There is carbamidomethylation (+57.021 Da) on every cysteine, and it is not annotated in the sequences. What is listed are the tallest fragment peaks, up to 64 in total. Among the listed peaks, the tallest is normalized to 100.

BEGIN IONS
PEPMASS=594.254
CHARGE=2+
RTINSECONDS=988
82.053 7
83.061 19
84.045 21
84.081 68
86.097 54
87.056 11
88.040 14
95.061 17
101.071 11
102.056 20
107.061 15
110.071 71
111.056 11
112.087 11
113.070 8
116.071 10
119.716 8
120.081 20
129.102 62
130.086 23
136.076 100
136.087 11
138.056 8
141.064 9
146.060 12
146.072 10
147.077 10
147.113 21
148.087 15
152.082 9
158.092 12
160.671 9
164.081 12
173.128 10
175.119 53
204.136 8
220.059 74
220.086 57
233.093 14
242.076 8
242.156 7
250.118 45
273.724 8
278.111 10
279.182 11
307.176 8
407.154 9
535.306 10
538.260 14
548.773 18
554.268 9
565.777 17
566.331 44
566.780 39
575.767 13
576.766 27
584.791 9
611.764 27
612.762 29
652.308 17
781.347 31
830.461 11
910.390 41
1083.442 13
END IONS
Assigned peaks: y1 (175.119), y4 (538.260), y5 (652.308), y6 (781.347), y7 (910.390), b2 (278.111), b3 (407.154), y1-NH3 (158.092), a1 (87.056), a2 (250.118), imm E-H2O (84.045), imm E (102.056), imm R-NH3 (112.087), imm Y (136.076)
Matches: {"NYEENAYER": 0.99}
Chemical formula: C50H70N14O20
Theoretical neutral mass: 1186.4891 Da
Bond coverage: 5 of 8
Taxon: Plasmodium falciparum
Residues the ladder does not order: N1-Y2, A6-E8

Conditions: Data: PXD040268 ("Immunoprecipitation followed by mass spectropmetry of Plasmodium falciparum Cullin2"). Source organism: Plasmodium falciparum 3D7. The sample: material: asexual blood-stage parasites (saponin-isolated); genotype: PfCullin-2-cDDHA knock-in (HA-tagged); treatment: bait PfCullin-2-HA; extract: anti-HA immunoprecipitate. The sample was digested using trypsin. Instrument: Q Exactive HF; fragmentation: HCD.